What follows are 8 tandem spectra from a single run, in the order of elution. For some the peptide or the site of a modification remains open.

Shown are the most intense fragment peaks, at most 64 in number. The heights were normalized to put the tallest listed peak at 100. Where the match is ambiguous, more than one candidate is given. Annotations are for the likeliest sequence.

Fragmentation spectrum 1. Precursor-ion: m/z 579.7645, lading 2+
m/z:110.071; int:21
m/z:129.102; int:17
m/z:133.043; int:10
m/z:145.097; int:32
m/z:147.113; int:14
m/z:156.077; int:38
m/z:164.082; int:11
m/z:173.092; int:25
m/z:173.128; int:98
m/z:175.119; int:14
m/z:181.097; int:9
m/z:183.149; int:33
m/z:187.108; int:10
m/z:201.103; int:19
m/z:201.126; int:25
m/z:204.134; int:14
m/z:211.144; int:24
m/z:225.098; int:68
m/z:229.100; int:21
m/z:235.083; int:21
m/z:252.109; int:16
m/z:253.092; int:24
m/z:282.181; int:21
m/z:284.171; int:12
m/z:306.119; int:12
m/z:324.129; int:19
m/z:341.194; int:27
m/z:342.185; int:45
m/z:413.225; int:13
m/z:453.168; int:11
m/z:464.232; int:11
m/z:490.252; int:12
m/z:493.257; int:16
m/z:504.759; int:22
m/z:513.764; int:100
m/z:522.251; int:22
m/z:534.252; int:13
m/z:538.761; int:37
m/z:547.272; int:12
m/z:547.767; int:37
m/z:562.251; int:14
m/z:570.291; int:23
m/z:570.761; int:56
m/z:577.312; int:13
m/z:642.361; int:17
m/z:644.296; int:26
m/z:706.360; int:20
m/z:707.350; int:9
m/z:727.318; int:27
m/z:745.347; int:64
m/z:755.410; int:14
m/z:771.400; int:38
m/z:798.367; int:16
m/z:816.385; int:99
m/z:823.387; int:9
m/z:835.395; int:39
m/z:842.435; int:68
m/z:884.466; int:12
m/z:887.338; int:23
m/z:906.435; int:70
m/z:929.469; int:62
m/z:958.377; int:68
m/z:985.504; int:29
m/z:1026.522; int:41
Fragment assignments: [(906.435, "y(8)+"), (842.435, "y(8)-CH4SO+"), (225.098, "a(2)+"), (570.761, "precursor-H2O++"), (835.395, "y(7)+"), (771.400, "y(7)-CH4SO+"), (547.767, "precursor-CH4SO++"), (253.092, "b(2)+"), (522.251, "y(9)++"), (235.083, "b(2)-H2O+"), (110.071, "H immonium"), (706.360, "y(6)+"), (324.129, "b(3)+"), (642.361, "y(6)-CH4SO+"), (175.119, "y(1)+"), (577.312, "y(5)+"), (306.119, "b(3)-H2O+"), (490.252, "y(9)-CH4SO++"), (464.232, "y(4)+"), (453.168, "b(4)+")]
Ranked matches:
1. N[Deamidated]HAEELAAM[Oxidation]R [99%]

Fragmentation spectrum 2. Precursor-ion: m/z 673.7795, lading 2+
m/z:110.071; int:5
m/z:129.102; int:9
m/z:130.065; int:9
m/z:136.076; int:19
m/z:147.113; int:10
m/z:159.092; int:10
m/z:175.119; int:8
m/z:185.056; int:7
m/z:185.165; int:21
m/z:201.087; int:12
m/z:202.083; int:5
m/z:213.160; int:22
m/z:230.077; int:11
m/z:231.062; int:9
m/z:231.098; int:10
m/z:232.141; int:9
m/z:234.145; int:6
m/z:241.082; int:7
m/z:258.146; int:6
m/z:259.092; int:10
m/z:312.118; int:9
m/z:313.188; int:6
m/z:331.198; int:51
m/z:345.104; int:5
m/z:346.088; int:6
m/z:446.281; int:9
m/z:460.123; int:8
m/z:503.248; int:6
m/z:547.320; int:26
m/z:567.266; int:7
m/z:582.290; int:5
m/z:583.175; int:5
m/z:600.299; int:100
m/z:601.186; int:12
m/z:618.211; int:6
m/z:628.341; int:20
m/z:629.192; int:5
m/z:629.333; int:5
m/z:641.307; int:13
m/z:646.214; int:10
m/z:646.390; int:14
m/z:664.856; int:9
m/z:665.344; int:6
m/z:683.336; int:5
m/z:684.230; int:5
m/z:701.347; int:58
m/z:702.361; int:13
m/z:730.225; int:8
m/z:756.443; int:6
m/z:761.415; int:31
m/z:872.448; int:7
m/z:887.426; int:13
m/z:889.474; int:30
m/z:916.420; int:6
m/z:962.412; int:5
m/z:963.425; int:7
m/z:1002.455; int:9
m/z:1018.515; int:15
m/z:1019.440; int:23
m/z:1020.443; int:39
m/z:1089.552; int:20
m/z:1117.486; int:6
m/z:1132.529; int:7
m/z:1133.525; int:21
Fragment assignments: [(600.299, "y(6)+"), (701.347, "y(7)+"), (331.198, "y(3)+"), (887.426, "y(8)+"), (230.077, "b(2)+"), (147.113, "y(1)+"), (159.092, "W immonium"), (646.214, "b(5)+"), (129.102, "y(1)-H2O+"), (1002.455, "y(9)+"), (730.225, "b(6)-NH3+"), (503.248, "y(5)+"), (234.145, "y(2)+"), (313.188, "y(3)-H2O+"), (1117.486, "y(10)+"), (345.104, "b(3)+"), (202.083, "a(2)+"), (582.290, "y(6)-H2O+"), (683.336, "y(7)-H2O+")]
Ranked matches:
1. DNDN[Deamidated]WTPGDPSK [90%]
2. DN[Deamidated]DNWTPGDPSK [10%]
Too few site-determining ions to place the modification firmly.

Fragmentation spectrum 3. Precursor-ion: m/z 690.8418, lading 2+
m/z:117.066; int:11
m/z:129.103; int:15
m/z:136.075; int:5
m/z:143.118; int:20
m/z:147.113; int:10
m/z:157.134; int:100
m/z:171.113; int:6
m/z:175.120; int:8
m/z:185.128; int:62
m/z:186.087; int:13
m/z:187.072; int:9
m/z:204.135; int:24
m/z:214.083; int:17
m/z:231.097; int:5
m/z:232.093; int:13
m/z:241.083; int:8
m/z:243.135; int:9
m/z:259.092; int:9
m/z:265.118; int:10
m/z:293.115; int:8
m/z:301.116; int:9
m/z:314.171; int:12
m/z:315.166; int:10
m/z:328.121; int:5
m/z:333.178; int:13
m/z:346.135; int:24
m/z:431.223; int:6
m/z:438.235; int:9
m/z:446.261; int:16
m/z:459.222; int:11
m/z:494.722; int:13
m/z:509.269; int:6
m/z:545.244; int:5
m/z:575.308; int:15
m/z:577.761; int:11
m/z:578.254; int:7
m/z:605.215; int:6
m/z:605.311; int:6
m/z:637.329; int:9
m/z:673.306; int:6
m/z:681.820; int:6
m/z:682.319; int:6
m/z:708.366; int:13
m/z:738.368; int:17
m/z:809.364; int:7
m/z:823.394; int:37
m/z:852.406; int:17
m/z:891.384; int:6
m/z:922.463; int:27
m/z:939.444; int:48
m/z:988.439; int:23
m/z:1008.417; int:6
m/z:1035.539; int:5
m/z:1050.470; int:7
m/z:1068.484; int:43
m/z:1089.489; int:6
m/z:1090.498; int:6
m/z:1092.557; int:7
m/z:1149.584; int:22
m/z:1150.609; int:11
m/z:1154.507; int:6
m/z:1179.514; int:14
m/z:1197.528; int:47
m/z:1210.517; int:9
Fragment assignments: [(823.394, "y(8)+"), (922.463, "y(9)+"), (346.135, "b(4)+"), (1149.584, "y(12)+"), (214.083, "b(2)-H2O+"), (129.103, "y(1)-H2O+"), (575.308, "y(12)++"), (708.366, "y(7)+"), (232.093, "b(2)+"), (117.066, "a(1)+"), (459.222, "b(5)+"), (315.166, "int. SGGL"), (147.113, "y(1)+"), (438.235, "y(3)+"), (637.329, "y(6)+"), (1092.557, "y(11)+"), (431.223, "a(5)+"), (682.319, "precursor-NH3++"), (509.269, "y(4)+"), (673.306, "b(7)+"), (328.121, "b(4)-H2O+"), (1035.539, "y(10)+"), (136.075, "Y immonium")]
Ranked matches:
1. [Carbamidomethyl]-SSGGLVDAGAAYQK [50%]
2. other [50%]

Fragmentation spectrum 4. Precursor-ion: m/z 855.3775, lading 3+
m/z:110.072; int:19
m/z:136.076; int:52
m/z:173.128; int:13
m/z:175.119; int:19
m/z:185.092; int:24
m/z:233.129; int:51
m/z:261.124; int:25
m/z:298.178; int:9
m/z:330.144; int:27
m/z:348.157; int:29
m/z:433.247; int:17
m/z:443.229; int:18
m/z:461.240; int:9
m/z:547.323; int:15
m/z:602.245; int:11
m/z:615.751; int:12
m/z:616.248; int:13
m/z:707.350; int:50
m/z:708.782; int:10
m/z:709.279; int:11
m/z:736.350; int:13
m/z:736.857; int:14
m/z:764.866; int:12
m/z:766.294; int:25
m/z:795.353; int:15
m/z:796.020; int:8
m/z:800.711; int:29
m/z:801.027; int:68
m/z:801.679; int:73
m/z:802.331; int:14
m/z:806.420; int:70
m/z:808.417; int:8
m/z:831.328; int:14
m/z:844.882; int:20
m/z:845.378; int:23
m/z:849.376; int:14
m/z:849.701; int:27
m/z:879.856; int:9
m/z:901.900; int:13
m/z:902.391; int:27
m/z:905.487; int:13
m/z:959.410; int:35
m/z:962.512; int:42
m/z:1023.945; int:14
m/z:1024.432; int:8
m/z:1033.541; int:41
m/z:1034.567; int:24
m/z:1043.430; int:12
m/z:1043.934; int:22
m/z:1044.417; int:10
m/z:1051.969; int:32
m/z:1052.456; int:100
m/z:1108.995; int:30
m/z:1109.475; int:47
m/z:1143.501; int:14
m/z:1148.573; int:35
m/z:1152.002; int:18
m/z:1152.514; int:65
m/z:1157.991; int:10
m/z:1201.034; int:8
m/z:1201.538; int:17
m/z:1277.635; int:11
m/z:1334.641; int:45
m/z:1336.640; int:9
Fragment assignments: [(1052.456, "y(20)++"), (806.420, "y(7)+"), (801.027, "y(23)+++"), (1152.514, "y(22)++"), (136.076, "Y immonium"), (233.129, "a(2)+"), (707.350, "y(6)+"), (1334.641, "y(13)+"), (962.512, "y(9)+"), (1033.541, "y(10)+"), (959.410, "y(18)++"), (1148.573, "y(11)+"), (1108.995, "y(21)++"), (348.157, "b(3)+"), (849.701, "precursor-NH3+++"), (330.144, "b(3)-H2O+"), (261.124, "b(2)+"), (766.294, "b(14)++"), (185.092, "int. PS"), (845.378, "y(16)++ isotope"), (1043.934, "b(20)-H2O++"), (844.882, "y(16)++"), (110.072, "H immonium"), (175.119, "y(1)+"), (443.229, "b(4)-H2O+"), (433.247, "a(4)+"), (1201.538, "y(23)++ isotope"), (547.323, "y(5)+"), (849.376, "precursor-H2O+++"), (736.857, "y(14)++ isotope"), (1143.501, "y(22)-H2O++"), (1023.945, "y(19)++"), (905.487, "y(8)+"), (901.900, "y(17)++"), (616.248, "b(11)++ isotope"), (736.350, "y(14)++"), (1043.430, "y(20)-H2O++"), (615.751, "b(11)++"), (764.866, "y(15)++"), (1277.635, "y(12)+"), (709.279, "b(13)++ isotope"), (1044.417, "b(20)-NH3++"), (708.782, "b(13)++"), (298.178, "int. PSI"), (879.856, "b(17)++"), (461.240, "b(4)+"), (1201.034, "y(23)++")]
Ranked matches:
1. YPSIGEN[Deamidated]NC[Carbamidomethyl]GHGEDAGVVC[Carbamidomethyl]SATIR [50%]
2. YPSIGENN[Deamidated]C[Carbamidomethyl]GHGEDAGVVC[Carbamidomethyl]SATIR [50%]
Too few site-determining ions to place the modification firmly.

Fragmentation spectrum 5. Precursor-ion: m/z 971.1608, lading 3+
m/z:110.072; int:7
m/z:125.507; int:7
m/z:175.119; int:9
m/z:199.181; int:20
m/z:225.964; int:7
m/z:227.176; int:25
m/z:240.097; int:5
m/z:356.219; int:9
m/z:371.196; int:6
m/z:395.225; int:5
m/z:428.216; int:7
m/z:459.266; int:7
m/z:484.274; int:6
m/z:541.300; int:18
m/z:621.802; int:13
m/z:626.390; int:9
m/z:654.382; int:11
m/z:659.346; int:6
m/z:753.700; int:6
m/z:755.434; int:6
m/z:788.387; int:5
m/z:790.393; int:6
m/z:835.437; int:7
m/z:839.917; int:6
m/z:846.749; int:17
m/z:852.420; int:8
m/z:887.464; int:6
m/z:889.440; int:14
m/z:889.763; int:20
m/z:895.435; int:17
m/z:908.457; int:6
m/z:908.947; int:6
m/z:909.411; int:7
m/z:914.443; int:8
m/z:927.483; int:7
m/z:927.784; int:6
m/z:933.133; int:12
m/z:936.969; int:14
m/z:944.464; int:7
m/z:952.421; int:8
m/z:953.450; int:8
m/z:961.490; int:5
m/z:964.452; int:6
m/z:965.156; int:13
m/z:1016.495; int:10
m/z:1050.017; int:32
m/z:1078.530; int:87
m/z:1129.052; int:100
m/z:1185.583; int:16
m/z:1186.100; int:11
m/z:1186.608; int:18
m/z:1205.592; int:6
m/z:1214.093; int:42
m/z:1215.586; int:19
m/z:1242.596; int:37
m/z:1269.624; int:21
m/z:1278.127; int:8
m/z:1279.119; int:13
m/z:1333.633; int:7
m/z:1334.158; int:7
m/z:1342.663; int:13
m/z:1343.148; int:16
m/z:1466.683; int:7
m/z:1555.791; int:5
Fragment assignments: [(1129.052, "y(21)++"), (1078.530, "y(20)++"), (1214.093, "y(23)++"), (1242.596, "y(11)+"), (1050.017, "y(19)++"), (227.176, "b(2)+"), (1269.624, "y(24)-NH3++"), (199.181, "a(2)+"), (1215.586, "b(12)-NH3+"), (541.300, "b(5)+"), (895.435, "y(25)+++"), (1185.583, "y(22)++"), (936.969, "y(17)++"), (621.802, "y(11)++"), (965.156, "precursor-NH3+++"), (1342.663, "y(25)++"), (933.133, "y(26)+++"), (654.382, "b(6)+"), (1016.495, "y(9)+"), (626.390, "a(6)+"), (175.119, "y(1)+"), (356.219, "b(3)+"), (852.420, "y(24)+++"), (1278.127, "y(24)++"), (428.216, "int. LEQG"), (459.266, "y(4)+"), (1333.633, "y(25)-H2O++"), (1466.683, "y(13)+"), (1334.158, "y(25)-NH3++"), (110.072, "H immonium"), (790.393, "y(14)++"), (755.434, "b(7)+"), (1205.592, "y(23)-NH3++"), (659.346, "y(6)+"), (908.457, "y(16)++"), (887.464, "y(8)+"), (484.274, "b(4)+"), (839.917, "y(15)++"), (788.387, "y(7)+")]
Ranked matches:
1. ILEQGITGPEGHVLSHPEEVEAEAVNR with an M+1 precursor [99%]

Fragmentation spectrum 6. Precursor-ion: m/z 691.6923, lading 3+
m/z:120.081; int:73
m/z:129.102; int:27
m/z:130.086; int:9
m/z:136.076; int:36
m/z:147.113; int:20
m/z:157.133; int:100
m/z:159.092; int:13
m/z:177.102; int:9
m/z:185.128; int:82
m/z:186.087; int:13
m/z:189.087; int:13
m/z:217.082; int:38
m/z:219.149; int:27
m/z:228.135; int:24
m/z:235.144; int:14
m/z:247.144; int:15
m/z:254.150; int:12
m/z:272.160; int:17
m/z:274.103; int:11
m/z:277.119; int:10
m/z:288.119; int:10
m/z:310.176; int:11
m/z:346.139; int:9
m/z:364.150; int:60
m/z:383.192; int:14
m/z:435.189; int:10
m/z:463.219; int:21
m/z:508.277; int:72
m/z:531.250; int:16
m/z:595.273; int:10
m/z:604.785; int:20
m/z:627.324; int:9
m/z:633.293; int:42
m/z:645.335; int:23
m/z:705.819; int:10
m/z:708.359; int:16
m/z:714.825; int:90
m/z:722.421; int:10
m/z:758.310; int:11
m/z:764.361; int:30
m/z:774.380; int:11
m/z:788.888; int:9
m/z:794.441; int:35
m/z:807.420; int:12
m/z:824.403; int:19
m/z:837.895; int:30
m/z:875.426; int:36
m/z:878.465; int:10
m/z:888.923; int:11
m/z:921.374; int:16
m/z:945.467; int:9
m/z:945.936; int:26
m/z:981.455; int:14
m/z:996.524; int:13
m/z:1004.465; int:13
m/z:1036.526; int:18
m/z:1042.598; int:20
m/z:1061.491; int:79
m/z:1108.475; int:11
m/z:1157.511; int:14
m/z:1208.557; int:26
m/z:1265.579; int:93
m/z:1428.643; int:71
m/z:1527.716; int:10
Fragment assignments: [(120.081, "F immonium"), (129.102, "y(1)-H2O+"), (463.219, "y(4)-NH3+"), (147.113, "y(1)+"), (824.403, "y(15)++"), (1036.526, "y(10)+"), (708.359, "y(6)+"), (159.092, "W immonium"), (807.420, "y(7)+"), (722.421, "b(7)+"), (595.273, "y(5)+"), (878.465, "y(8)+"), (130.086, "y(1)-NH3+"), (788.888, "y(14)++")]
Ranked matches:
1. ISKPAPQWEGTAVIN[Deamidated]GEFK [80%]
2. other [20%]

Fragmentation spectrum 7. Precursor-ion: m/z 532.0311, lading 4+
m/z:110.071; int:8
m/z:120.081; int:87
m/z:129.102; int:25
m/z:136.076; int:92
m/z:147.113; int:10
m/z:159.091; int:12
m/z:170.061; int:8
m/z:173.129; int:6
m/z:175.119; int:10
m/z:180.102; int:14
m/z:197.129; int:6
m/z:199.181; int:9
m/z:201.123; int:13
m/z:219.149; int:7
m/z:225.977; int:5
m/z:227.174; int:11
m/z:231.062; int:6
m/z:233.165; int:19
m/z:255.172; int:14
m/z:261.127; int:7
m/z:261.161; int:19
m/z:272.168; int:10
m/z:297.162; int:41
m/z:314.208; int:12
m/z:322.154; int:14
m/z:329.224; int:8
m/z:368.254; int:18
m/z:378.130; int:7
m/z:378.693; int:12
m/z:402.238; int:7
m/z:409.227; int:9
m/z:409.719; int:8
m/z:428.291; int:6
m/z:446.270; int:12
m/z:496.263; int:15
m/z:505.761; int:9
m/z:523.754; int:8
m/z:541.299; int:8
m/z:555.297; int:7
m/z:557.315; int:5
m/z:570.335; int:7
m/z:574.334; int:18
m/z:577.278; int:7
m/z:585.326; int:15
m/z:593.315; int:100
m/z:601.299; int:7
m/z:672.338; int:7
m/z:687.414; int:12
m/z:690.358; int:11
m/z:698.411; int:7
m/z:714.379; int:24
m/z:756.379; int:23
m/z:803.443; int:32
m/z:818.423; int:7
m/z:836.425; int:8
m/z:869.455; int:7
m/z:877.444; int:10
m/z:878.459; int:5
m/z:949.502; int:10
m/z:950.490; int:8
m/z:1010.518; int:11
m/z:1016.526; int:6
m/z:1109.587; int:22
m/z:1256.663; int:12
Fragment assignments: [(593.315, "y(5)+"), (136.076, "Y immonium"), (120.081, "F immonium"), (297.162, "y(5)++"), (756.379, "y(6)+"), (1109.587, "b(11)+"), (233.165, "int. FL-CO"), (261.161, "int. FL"), (585.326, "b(5)+"), (496.263, "y(4)+"), (1256.663, "b(12)+"), (378.693, "y(6)++"), (1010.518, "b(10)+"), (227.174, "int. LL"), (272.168, "y(2)+"), (175.119, "y(1)+"), (199.181, "int. LL-CO"), (409.227, "y(3)+"), (505.761, "b(10)++"), (110.071, "H immonium"), (698.411, "b(6)+"), (869.455, "y(7)+"), (555.297, "b(11)++"), (1016.526, "y(8)+")]
Ranked matches:
1. KVDELLGT[Dehydrated]DGVFLYPSHPR [55%]
2. KVDELLGTD[Dehydrated]GVFLYPSHPR [30%]
Too few site-determining ions to place the modification firmly.

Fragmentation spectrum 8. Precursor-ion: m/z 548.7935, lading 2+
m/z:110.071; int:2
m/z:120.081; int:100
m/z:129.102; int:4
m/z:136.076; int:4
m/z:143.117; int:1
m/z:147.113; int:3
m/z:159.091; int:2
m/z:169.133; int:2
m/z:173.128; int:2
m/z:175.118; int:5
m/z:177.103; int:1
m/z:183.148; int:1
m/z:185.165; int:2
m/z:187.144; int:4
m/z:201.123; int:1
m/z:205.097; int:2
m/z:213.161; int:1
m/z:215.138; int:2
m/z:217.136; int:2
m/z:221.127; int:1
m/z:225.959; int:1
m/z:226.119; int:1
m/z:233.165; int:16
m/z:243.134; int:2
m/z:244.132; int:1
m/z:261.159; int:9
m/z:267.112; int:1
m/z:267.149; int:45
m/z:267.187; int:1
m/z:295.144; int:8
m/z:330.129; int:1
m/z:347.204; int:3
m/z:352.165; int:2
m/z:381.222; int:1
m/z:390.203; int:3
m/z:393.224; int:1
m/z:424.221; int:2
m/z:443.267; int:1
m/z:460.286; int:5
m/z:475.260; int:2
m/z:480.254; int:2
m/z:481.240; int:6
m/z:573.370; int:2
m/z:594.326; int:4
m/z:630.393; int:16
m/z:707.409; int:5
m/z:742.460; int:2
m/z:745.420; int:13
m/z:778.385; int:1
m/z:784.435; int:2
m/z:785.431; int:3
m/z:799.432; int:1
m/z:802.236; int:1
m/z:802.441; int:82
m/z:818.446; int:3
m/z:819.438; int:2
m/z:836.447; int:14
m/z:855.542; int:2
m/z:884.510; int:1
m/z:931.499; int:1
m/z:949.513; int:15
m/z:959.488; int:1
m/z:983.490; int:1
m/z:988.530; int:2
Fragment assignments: [(120.081, "F immonium"), (802.441, "y(8)+"), (267.149, "a(2)+"), (630.393, "y(6)+"), (949.513, "y(9)+"), (745.420, "y(7)+"), (295.144, "b(2)+"), (460.286, "y(4)+"), (175.118, "y(1)+"), (187.144, "int. LT-CO"), (347.204, "y(3)+"), (573.370, "y(5)+"), (205.097, "int. FG"), (352.165, "b(3)+"), (784.435, "y(8)-H2O+"), (475.260, "y(9)++"), (215.138, "int. LT"), (177.103, "int. FG-CO"), (931.499, "y(9)-H2O+")]
Ranked matches:
1. FFGN[Deamidated]GLLTAR [99%]

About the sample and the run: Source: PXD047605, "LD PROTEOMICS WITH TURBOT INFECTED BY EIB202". Species sampled: Scophthalmus maximus. Sample conditions: material: liver lipid droplets; time: 48 hours post-injection; treatment: PBS injection (control). Proteins were digested with trypsin. The peptide ions were fragmented by HCD; the mass spectrometer was Q Exactive HF.